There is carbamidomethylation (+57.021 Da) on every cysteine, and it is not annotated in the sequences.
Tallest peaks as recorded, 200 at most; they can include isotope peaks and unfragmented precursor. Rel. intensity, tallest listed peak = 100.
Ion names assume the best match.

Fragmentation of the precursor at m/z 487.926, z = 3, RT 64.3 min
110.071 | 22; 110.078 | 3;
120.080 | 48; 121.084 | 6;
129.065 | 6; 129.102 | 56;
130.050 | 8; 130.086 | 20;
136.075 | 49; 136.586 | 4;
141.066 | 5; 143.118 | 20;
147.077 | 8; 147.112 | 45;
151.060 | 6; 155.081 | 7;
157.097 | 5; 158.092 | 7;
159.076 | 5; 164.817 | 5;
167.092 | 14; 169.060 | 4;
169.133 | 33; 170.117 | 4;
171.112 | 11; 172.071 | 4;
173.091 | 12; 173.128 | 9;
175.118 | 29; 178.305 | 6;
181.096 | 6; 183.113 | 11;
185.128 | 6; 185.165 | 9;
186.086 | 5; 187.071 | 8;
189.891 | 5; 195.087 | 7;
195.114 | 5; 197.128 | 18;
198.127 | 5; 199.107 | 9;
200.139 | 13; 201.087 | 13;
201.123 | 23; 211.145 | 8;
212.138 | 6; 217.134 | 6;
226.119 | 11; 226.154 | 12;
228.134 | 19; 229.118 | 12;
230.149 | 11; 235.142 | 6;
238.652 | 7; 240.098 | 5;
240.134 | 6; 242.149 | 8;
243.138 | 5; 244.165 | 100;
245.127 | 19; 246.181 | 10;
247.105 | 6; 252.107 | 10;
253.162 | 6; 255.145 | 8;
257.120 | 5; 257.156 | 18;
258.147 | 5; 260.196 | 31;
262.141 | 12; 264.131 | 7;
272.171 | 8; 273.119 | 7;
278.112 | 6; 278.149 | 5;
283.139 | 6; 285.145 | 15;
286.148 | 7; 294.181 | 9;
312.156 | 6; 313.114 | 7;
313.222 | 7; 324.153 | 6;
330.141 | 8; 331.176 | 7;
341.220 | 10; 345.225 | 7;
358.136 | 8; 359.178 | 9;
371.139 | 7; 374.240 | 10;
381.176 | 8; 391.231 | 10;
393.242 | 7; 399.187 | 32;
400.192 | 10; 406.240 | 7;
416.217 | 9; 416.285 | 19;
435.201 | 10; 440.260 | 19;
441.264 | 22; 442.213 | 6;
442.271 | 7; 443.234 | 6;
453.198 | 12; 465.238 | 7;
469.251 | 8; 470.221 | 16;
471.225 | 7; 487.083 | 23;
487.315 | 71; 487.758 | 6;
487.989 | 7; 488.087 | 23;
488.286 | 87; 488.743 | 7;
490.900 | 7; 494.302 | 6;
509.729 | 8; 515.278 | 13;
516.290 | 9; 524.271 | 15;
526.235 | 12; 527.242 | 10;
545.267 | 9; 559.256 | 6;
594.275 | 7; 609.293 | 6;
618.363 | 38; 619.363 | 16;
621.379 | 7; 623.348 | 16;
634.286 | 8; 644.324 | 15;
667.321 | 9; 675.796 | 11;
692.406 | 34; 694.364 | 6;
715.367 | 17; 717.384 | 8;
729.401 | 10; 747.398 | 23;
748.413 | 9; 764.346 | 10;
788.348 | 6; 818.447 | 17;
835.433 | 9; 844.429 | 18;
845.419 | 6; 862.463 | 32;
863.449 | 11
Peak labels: 147.112 is y1 +K, 260.196 is y2 +L, 416.285 is y4 +GV, 244.165 is y5^2 +A, 618.363 is y6 +M, 747.398 is y7 +E, 818.447 is y8 +A, 230.149 is b2 +TK, 416.217 is b4 +GE, 515.278 is b5 +V, 258.147 is b5^2, 644.324 is b6 +E, 715.367 is b7 +A, 129.102 is y1-H2O, 130.086 is y1-NH3, 729.401 is y7-H2O, 465.238 is y9-H2O^2, 212.138 is b2-H2O, 399.187 is b4-NH3, 228.134 is internal AGV, 341.220 is internal AGVL, 400.192 is b4-NH3 13C, 619.363 is y6 13C
Ranked matches:
- TKGEVEAEMAGVLK (confidence 0.99)
Modified residues: none | Observed mass: 1460.756 Da

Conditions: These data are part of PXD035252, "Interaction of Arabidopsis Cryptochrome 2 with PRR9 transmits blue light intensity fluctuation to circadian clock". The sample was sourced from Arabidopsis thaliana. Sample details: genotype: PRR9:PRR9-GFP transgenic; material: seedlings; treatment: blue light 40 µmol m-2 s-1; time: 5 h blue light from ZT0 (ZT5); medium: MS medium with 3% sucrose; extract: GFP-Trap immunoprecipitation of PRR9-GFP, on-bead trypsin digest. Proteolytic enzyme: trypsin. Instrument: Orbitrap Fusion Lumos, HCD.